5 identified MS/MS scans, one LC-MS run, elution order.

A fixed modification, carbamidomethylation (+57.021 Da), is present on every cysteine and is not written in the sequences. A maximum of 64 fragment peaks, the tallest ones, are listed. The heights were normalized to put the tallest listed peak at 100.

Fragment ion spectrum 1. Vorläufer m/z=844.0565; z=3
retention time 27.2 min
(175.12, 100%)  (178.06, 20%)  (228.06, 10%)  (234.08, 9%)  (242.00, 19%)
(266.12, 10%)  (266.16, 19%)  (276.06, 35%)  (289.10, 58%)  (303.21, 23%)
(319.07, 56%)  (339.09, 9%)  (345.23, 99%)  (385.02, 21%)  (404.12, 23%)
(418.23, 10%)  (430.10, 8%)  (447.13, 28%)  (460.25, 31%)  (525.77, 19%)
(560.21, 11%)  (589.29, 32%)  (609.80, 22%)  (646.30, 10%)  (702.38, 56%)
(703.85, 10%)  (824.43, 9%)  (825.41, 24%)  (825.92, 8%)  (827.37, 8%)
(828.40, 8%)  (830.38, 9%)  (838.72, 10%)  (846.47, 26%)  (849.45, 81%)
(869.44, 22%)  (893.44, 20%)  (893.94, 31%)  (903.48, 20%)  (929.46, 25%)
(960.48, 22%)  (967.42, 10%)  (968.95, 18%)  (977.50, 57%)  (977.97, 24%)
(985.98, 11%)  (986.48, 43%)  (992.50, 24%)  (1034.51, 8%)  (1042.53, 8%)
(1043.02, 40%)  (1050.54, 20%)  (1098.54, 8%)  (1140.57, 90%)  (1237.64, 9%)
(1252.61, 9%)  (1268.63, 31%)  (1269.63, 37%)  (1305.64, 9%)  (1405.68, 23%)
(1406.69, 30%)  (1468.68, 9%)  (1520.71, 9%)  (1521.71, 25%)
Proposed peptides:
  (carb)-DCQLNAHKDHQYQFLEDAVR (firm, 99%)
Mods: carbamylation on the N-terminus
Precursor mass error: +0.8 ppm
Source protein: Transcription intermediary factor 1-beta (TRIM28, Q13263)
Matched peaks:
175.12  y1
266.12  internal HQ
266.16  internal HK
289.10  internal CQ
319.07  b2
345.23  y3
430.10  b3-NH3
447.13  b3
460.25  y4
560.21  b4
589.29  y5
702.38  y6
849.45  y7
893.44  y14++
893.94  y14++ isotope
960.48  y8-NH3
977.50  y8
985.98  y16++
1140.57  y9
1268.63  y10
1269.63  y10 isotope
1405.68  y11
1406.69  y11 isotope
1520.71  y12

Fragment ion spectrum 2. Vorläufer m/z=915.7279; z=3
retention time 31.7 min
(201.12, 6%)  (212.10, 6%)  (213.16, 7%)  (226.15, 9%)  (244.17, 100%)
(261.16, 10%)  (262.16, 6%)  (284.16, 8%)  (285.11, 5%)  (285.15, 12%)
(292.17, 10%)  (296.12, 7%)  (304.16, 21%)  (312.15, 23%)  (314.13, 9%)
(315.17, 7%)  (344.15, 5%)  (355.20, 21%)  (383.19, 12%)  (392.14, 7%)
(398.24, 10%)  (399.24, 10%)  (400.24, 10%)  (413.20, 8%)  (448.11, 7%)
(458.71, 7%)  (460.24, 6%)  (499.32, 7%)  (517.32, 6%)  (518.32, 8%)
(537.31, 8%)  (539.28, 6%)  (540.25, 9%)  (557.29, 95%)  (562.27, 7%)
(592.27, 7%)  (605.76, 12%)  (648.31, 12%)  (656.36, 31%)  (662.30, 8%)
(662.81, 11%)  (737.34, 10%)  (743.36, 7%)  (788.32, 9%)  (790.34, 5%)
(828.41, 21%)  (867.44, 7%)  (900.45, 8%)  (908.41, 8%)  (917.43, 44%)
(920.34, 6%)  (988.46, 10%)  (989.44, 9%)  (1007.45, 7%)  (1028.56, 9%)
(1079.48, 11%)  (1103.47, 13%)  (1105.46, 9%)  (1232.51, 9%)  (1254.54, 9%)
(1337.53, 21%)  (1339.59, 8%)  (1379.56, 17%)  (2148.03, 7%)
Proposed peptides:
  (carb)-YKDSAQRDDMIFEDCGDVPSEPK (good, 90%)
Mods: carbamylation on the N-terminus
Precursor mass error: -2.7 ppm
Source protein: Sodium/potassium-transporting ATPase subunit beta-1 (ATP1B1, P05026)
Matched peaks:
226.15  y2-H2O
244.17  y2
261.16  internal IF
284.16  internal VPS
296.12  b5-NH3++
312.15  internal DVP
314.13  internal PSE
355.20  y3-H2O
392.14  internal FED
413.20  internal VPSE
448.11  internal DCGD
460.24  y4
539.28  y5-H2O
557.29  y5
656.36  y6
828.41  y8
989.44  b8-H2O
1007.45  b8
1103.47  y10
1105.46  b9-NH3
1232.51  y11
1379.56  y12

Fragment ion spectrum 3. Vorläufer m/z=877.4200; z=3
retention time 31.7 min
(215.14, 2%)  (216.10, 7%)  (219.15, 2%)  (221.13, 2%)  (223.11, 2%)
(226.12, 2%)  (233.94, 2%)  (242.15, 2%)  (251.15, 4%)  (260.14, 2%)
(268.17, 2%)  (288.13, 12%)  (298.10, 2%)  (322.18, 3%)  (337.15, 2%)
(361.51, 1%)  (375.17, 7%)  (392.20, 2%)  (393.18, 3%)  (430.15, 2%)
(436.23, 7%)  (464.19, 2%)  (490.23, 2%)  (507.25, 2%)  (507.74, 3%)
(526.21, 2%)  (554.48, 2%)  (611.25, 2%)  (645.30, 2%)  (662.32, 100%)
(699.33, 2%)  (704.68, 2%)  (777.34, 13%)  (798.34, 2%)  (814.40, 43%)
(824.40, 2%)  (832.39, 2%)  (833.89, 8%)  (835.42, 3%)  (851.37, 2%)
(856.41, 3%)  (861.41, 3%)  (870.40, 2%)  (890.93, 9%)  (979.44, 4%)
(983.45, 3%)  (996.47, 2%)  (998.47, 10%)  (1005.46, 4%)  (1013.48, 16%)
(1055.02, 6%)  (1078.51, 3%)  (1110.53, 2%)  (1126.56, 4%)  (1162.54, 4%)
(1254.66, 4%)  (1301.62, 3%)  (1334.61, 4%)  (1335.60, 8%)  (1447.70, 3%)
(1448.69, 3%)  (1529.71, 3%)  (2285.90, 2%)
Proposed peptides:
  GTFSQLSELHCDKLHVDPENFR via the M+1 peak (good, 90%)
Mods: only the fixed ones
Source protein: Hemoglobin subunit delta (HBD, P02042)
Matched peaks:
216.10  internal SQ
242.15  internal QL
251.15  internal LH
288.13  b3-H2O
298.10  internal HC
322.18  y2
375.17  b4-H2O
393.18  b4
436.23  y3
507.25  y8++
526.21  internal LHCD
645.30  y5-NH3
662.32  y5
777.34  y6
832.39  b8-H2O
833.89  y13++
998.47  y16++
1013.48  y8
1055.02  y17++
1110.53  y18-NH3++
1126.56  y9
1162.54  y19++
1254.66  y10
1529.71  y12

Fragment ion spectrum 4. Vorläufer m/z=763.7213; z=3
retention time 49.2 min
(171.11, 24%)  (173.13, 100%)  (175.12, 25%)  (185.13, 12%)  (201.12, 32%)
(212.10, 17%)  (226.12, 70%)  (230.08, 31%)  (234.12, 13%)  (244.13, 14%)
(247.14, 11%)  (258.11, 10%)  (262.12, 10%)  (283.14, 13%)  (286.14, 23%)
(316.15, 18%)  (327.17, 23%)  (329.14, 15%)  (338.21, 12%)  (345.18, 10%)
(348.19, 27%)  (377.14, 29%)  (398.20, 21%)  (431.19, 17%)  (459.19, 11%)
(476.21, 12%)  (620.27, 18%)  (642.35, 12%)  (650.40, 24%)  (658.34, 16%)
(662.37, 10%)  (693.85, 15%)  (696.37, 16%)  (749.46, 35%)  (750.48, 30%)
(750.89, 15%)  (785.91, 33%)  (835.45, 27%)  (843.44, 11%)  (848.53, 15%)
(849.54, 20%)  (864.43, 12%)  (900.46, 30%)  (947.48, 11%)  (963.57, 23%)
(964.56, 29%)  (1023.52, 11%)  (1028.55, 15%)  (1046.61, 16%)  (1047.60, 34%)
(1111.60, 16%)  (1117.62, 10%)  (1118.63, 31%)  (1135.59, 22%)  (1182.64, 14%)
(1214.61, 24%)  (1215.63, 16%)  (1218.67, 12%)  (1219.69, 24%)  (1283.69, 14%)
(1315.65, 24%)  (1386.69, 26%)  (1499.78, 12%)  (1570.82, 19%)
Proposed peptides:
  (carb)-TVDNFVALATGEKGFGYKNSK (firm, 99%)
Mods: carbamylation on the N-terminus
Precursor mass error: -0.7 ppm
Source protein: Peptidyl-prolyl cis-trans isomerase B (PPIB, P23284)
Matched peaks:
226.12  b2-H2O
244.13  b2
262.12  internal GFG
329.14  internal VDN
348.19  y3
377.14  internal DNF
476.21  internal VDNF
620.27  b5
658.34  y12++
693.85  y13++
696.37  y6
785.91  y15++
835.45  y16++
843.44  y7
900.46  y8
1023.52  y19++
1028.55  y9
1214.61  y11
1315.65  y12
1386.69  y13
1499.78  y14
1570.82  y15

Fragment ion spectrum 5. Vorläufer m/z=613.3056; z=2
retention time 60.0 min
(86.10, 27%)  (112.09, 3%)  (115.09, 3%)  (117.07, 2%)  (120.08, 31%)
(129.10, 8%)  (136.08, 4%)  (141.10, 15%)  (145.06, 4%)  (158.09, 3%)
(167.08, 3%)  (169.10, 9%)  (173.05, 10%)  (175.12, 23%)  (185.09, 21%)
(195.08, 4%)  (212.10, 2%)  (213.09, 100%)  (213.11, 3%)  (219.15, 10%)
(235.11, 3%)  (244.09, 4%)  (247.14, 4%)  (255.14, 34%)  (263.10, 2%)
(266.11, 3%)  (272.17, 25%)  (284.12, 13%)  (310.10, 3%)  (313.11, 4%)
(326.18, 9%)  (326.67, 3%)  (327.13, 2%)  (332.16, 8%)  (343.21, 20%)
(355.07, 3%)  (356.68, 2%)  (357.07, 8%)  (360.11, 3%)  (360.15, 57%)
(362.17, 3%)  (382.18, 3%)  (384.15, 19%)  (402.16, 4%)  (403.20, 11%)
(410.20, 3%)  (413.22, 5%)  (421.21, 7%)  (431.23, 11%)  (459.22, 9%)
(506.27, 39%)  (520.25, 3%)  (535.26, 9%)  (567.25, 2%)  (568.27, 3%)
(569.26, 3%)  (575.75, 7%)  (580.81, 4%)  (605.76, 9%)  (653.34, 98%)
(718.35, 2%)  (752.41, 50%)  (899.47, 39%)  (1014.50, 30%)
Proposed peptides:
  (carb)-APDFVFYAPR (firm, 99%)
Mods: carbamylation on the N-terminus
Precursor mass error: +3.2 ppm
Matched peaks:
112.09  imm(R-NH3)
120.08  imm(F)
136.08  imm(Y)
141.10  internal AP-CO
158.09  y1-NH3
169.10  internal AP
175.12  y1
185.09  internal PD-CO
212.10  b2
213.09  internal PD
219.15  internal FV-CO
235.11  internal YA
247.14  internal FV
255.14  y2-NH3
263.10  internal DF
272.17  y2
326.18  y3-NH3
327.13  b3
332.16  internal YAP
343.21  y3
360.15  internal PDF
459.22  internal PDFV
506.27  y4
653.34  y5
752.41  y6
899.47  y7
1014.50  y8

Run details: Sample species: Homo sapiens. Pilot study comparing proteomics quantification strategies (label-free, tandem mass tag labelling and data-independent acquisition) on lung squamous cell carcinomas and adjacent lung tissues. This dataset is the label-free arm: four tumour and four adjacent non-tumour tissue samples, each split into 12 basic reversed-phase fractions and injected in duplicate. The sample: material: lung tissue; clinical group: lung squamous cell carcinoma tumor; method: label-free LC-MS/MS, Q Exactive, basic reversed-phase fractionation; fraction: bRPLC fraction 12. For digestion, trypsin was used. Fragmented using HCD.